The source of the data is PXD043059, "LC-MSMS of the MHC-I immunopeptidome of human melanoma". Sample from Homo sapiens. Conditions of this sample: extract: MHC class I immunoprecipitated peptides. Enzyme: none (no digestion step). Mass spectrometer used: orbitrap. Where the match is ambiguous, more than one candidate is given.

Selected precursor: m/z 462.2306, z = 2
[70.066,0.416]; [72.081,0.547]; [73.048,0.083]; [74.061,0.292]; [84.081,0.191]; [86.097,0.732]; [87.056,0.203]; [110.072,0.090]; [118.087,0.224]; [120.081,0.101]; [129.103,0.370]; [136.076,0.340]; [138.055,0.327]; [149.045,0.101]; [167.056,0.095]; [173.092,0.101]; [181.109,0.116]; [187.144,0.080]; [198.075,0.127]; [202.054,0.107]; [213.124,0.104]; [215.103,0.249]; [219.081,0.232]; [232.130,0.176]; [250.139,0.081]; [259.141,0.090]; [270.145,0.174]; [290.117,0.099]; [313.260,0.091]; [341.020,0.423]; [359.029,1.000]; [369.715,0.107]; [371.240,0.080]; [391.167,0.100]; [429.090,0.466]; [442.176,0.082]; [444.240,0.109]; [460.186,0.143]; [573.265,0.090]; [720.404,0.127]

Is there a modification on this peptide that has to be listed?
Yes. To report: oxidation on M2.

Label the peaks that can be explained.
86.097 is imm. L/I, 72.081 is imm. V, 74.061 is imm. T, 215.103 is y2-NH3, 219.081 is b2, 118.087 is y1, 87.056 is imm. N, 232.130 is y2, 460.186 is b5-H2O, 391.167 is b4, 290.117 is b3

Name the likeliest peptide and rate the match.
AM(+15.99)ATSLTNV
Estimated confidence: 99%
Alternative assignments: none in contention

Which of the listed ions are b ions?
b2, b3 and b4.

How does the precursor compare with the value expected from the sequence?
Using the theoretical m/z of 462.2288, one obtains an error of +4.0 ppm.

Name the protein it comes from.
Zinc finger MYM-type protein 2 (ZMYM2, Q9UBW7), residues 23 to 31.